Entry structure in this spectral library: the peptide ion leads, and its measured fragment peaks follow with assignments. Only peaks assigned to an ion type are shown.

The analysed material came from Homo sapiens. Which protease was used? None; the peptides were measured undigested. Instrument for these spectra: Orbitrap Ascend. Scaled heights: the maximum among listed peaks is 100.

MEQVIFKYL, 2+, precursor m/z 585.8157
120.081|91% (imm(F)),
132.102|16% (y1),
136.076|100% (imm(Y)),
233.096|76% (a2),
261.091|56% (b2),
295.166|60% (y2),
341.219|15% (int QVI),
389.150|99% (b3),
389.256|23% (int IFK),
439.233|19% (int FKY),
488.216|55% (b4),
552.317|32% (y4-H2O),
570.329|79% (y4),
601.302|26% (b5),
683.415|59% (y5),
782.483|41% (y6),
893.519|39% (y7-NH3),
910.542|30% (y7),
1039.585|18% (y8)
Certainty: high